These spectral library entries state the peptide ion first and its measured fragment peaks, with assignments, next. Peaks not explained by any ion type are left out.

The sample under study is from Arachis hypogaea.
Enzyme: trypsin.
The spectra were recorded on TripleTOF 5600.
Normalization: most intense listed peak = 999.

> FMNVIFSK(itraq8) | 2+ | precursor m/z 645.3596
m/z 251.122: 718 a2
m/z 279.118: 525 b2
m/z 393.159: 848 b3
m/z 451.314: 751 y1
m/z 492.219: 184 b4
m/z 538.356: 513 y2
m/z 685.409: 999 y3
m/z 798.493: 636 y4
m/z 1011.612: 115 y6
P(correct): 99%

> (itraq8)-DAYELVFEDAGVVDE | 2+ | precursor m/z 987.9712
m/z 136.074: 531 immonium Y
m/z 420.238: 607 b1
m/z 491.273: 363 b2
m/z 654.332: 272 b3
m/z 783.363: 399 b4
m/z 896.454: 999 b5
m/z 995.531: 966 b6
m/z 1142.598: 394 b7
m/z 1457.691: 396 b10
P(correct): 99%

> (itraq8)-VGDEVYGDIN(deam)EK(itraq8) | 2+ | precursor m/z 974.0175
m/z 376.285: 168 a1
m/z 404.289: 581 b1
m/z 451.325: 474 y1
m/z 461.305: 136 b2
m/z 562.347: 234 y2-18
m/z 576.327: 436 b3
m/z 580.370: 999 y2
m/z 677.373: 200 y3-18
m/z 695.400: 487 y3
m/z 705.362: 360 b4
m/z 804.429: 314 b5
m/z 808.460: 274 y4
m/z 923.489: 110 y5
m/z 965.006: 153 parent-18^2
m/z 967.523: 169 b6
m/z 980.513: 296 y6
m/z 1139.536: 243 b8
m/z 1143.576: 400 y7
m/z 1242.621: 100 y8
m/z 1252.619: 396 b9
m/z 1367.651: 433 b10
m/z 1496.730: 164 b11
P(correct): 98%